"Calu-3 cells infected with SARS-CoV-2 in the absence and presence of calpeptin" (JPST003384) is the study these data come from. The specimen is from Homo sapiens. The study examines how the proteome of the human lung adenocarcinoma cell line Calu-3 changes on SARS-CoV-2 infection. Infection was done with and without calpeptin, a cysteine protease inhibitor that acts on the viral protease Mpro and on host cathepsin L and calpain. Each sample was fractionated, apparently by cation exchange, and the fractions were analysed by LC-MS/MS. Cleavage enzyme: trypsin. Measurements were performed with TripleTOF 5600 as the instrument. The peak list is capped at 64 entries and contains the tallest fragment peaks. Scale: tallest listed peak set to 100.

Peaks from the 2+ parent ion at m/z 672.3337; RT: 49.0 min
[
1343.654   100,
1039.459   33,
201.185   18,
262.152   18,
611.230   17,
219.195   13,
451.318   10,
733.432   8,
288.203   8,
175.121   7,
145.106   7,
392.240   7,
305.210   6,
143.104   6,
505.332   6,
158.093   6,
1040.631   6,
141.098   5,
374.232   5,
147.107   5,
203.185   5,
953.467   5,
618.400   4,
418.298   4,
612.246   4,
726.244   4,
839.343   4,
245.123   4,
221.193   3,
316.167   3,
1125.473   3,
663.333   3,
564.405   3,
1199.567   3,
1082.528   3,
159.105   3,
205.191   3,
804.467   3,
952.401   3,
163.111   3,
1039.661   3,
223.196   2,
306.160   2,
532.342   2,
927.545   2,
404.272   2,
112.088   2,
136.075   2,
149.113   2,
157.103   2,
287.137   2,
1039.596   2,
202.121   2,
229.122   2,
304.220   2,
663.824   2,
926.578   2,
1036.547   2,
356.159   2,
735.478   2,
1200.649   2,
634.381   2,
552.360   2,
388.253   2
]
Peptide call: (+304.21)-SLLDAC(+45.99)ESR
Assignment confidence: almost certain, 99%
PTMs: an iTRAQ 8-plex tag on the N-terminus and methylthio (MMTS) blocking on C6
Elemental formula: C47[13C]7H94N15[15N]O19S2
Monoisotopic mass: 1342.6528 Da
Backbone bonds with an ion: 8 of 8
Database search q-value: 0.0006
Neutral mass: 1342.653 Da
Fragment ions: 112.088 R-NH3 immonium, 158.093 y1-NH3, 175.121 y1, 245.123 y2-NH3, 262.152 y2, 392.240 b1, 505.332 b2, 611.230 y5, 663.333 precursor-H2O²⁺, 663.824 precursor-NH3²⁺, 726.244 y6, 733.432 b4, 804.467 b5, 839.343 y7, 953.467 b6, 1082.528 b7